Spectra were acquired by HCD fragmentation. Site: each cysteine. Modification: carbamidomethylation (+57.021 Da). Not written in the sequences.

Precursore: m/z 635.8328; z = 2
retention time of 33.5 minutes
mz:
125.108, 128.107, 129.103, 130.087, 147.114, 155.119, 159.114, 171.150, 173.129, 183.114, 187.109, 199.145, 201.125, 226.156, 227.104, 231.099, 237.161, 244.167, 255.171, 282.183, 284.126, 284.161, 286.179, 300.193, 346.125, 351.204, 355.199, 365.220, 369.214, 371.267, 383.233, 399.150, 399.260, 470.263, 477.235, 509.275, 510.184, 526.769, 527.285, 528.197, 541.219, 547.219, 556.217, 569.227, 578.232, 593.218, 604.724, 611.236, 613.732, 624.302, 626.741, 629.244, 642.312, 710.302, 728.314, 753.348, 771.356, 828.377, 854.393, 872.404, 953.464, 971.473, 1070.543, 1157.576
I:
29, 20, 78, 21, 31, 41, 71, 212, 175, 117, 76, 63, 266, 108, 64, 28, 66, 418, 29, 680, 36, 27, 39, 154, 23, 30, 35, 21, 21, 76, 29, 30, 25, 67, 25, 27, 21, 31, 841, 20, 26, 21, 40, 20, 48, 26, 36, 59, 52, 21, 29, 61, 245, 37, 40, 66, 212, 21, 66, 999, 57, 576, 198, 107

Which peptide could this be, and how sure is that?
LSVVTEDGPEPK
Assignment confidence: high

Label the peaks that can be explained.
y1-H2O (129.103) | y1-NH3 (130.087) | y1 (147.114) | int(SV-CO) (159.114) | int(VV-CO) (171.150) | a2 (173.129) | b2-H2O (183.114) | int(SV) (187.109) | int(VV) (199.145) | b2 (201.125) | y2-H2O (226.156) | int(PE) (227.104) | int(TE) (231.099) | y2 (244.167) | b3-H2O (282.183) | int(GPE) (284.126) | int(SVV) (286.179) | b3 (300.193) | int(TED) (346.125) | y3-H2O (355.199) | a4 (371.267) | int(EDGP) (399.150) | b4 (399.260) | y4 (470.263) | y9-H2O++ (477.235) | y5-H2O (509.275) | y10-H2O++ (526.769) | y5 (527.285) | y6-H2O (624.302) | y6 (642.312) | y7-H2O (753.348) | y7 (771.356) | y8-H2O (854.393) | y8 (872.404) | y9-H2O (953.464) | y9 (971.473) | y10 (1070.543) | y11 (1157.576)

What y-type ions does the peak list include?
y1, y2, y4, y5, y6, y7, y8, y9, y10 and y11.

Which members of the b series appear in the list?
b2, b3 and b4.